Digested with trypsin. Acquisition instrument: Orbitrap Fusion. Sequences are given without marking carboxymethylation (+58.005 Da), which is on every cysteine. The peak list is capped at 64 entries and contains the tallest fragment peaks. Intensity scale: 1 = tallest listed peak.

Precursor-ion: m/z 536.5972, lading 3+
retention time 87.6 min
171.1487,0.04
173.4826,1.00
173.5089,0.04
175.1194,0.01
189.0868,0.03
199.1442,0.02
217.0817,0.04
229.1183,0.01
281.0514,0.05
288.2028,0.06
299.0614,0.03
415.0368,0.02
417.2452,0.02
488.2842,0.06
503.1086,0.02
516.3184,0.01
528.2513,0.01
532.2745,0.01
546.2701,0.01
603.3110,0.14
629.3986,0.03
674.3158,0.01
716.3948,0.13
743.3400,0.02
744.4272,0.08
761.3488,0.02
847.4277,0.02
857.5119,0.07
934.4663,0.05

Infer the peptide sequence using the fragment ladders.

The precursor appears at m/z 536.5972 with charge 3+; its neutral mass is 1606.770 Da.

The y series goes from the C-terminus, and its starting value is water plus a proton (19.018):
y1 175.1194: +156.1016 = R
y2 288.2028: +113.0834 = L/I
y3 417.2452: +129.0424 = E
y4 488.2842: +71.0390 = A
y5 603.3110: +115.0268 = D
y6 716.3948: +113.0838 = L/I
y7 847.4277: +131.0329 = M
y8 934.4663: +87.0386 = S
Whole peptide (MH+) minus the last y ion: 673.31 = a gap that this step does not resolve

For the b series, read from the N-terminus and start from a proton (1.007):
b2 199.1442: +198.1369 = a mass that would fit V + V
b? 674.3158: +475.1716 = a gap that this step does not resolve
b? 761.3488: +87.0330 = S

From these steps alone: [198.1369][475.1716]SMLDAELR. Leu and Ile weigh the same, so both are written L.

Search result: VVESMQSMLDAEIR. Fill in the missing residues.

198.1369 Da is VV, whose residues add up to 198.137.
475.1716 Da is ESMQ, whose residues add up to 475.174.
Peptide mass: 1606.769 Da (calculated).

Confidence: firm
Fragment assignments: 171.1487 [a2+], 175.1194 [y1+], 199.1442 [b2+], 288.2028 [y2+], 417.2452 [y3+], 488.2842 [y4+], 528.2513 [b5-H2O+], 603.3110 [y5+], 674.3158 [b6+], 716.3948 [y6+], 743.3400 [b7-H2O+], 761.3488 [b7+], 847.4277 [y7+], 934.4663 [y8+]